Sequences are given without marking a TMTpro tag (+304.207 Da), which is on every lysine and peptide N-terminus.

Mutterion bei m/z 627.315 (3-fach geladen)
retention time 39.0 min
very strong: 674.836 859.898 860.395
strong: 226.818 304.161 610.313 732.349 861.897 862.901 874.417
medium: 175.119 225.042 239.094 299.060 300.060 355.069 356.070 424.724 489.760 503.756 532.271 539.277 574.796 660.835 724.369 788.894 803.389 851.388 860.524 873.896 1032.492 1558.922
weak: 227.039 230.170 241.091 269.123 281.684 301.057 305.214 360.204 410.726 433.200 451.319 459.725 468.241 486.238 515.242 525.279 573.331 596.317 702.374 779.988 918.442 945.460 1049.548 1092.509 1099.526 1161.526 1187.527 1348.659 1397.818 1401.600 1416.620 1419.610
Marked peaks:
175.12 → y1 +R
304.16 → y2 +E
433.20 → y3 +E
532.27 → y4 +V
732.35 → y6 +AE
803.39 → y7 +A
874.42 → y8 +A
945.46 → y9 +A
1032.49 → y10 +S
1161.53 → y11 +E
1419.61 → y13 +EE
360.20 → b3++ +REE
424.72 → b4++ +E
468.24 → b5++ +S
503.76 → b6++ +A
539.28 → b7++ +A
574.80 → b8++ +A
610.31 → b9++ +A
1348.66 → b10 +E
674.84 → b10++
724.37 → b11++ +V
788.89 → b12++ +E
515.24 → y4-NH3
1401.60 → y13-H2O
573.33 → b2-NH3
702.37 → b3-NH3
918.44 → b5-NH3
459.73 → b5-NH3++
305.21 → tag ion
Suggested sequence: REEESAAAAEVEER
Reliability: 99%
Mods: only the fixed ones; Molecular formula: C70[13C]7H127N21[15N]2O31; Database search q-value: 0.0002

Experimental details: The sample was digested using trypsin. Instrument of acquisition: Orbitrap Fusion Lumos.